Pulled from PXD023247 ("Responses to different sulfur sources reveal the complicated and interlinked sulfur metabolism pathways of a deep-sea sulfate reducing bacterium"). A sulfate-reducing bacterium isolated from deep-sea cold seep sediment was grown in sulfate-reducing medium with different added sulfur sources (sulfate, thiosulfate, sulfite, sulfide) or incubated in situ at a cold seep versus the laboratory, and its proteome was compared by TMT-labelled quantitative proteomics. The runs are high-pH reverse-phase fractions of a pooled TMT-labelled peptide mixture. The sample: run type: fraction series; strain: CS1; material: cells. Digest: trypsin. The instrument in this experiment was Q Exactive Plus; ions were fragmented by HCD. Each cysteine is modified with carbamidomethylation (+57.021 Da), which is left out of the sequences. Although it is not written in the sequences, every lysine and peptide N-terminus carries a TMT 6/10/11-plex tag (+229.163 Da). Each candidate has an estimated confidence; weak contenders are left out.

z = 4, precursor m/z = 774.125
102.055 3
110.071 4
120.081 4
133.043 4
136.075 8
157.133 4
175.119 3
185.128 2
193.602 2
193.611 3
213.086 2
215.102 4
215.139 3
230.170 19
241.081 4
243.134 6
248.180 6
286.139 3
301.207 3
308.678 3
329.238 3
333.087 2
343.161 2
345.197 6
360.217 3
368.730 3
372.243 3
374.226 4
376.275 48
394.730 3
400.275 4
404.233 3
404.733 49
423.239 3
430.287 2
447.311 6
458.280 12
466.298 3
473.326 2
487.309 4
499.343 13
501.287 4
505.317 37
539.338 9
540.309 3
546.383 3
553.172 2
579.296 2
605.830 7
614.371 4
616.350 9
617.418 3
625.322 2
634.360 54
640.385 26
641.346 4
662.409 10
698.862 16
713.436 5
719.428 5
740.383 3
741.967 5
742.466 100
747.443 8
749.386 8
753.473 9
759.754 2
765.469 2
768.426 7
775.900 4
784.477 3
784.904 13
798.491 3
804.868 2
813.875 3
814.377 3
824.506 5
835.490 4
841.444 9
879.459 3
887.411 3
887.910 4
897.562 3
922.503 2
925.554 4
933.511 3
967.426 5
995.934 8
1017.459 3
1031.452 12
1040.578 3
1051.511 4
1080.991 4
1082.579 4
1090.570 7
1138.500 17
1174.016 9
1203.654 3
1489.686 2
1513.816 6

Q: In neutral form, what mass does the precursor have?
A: 3092.471 Da, found by subtracting 1.00728 from the m/z and multiplying the difference by 4.

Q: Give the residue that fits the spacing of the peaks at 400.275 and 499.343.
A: The spacing comes out at 99.068. That corresponds to valine (V), residue mass 99.068.

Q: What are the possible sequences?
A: VAVYGCGDSSYTHFCGAVDAIEEK
Probability: 99%
Alternative assignments: none in contention

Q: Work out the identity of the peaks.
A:
- y(1), 376.275
- y(2), 505.317
- y(3), 634.360
- y(4), 747.443
- y(4)^2, 374.226
- y(6), 933.511
- b(1), 329.238
- b(2), 400.275
- b(3), 499.343
- b(4), 662.409
- b(5), 719.428
- b(6), 879.459
- b(8), 1051.511
- b(12), 1489.686
- b(13)^2, 813.875
- b(14)^2, 887.411
- b(15)^2, 967.426
- b(16)^2, 995.934
- b(17)^2, 1031.452
- b(18)^2, 1080.991
- b(19)^2, 1138.500
- b(20)^2, 1174.016
- y(2)-H2O, 487.309
- y(3)-H2O, 616.350
- y(3)-H2O^2, 308.678
- b(13)-H2O^2, 804.868
- int AVD, 286.139
- int CGD, 333.087
- int GAVD, 343.161
- immonium E, 102.055
- immonium H, 110.071
- immonium F, 120.081
- immonium C(cam), 133.043
- immonium Y, 136.075
- intact tag, 230.170
- b(13)^2 M+1, 814.377
- b(14)^2 M+1, 887.910
Likely co-fragmented peptide: AAELVAM[Oxidation]AVAK (2+), giving b(2) 372.243, y(2) 447.311, b(3) 501.287, y(3) 546.383, b(4) 614.371, y(4) 617.418, b(5) 713.436, b(6) 784.477, y(6) 835.490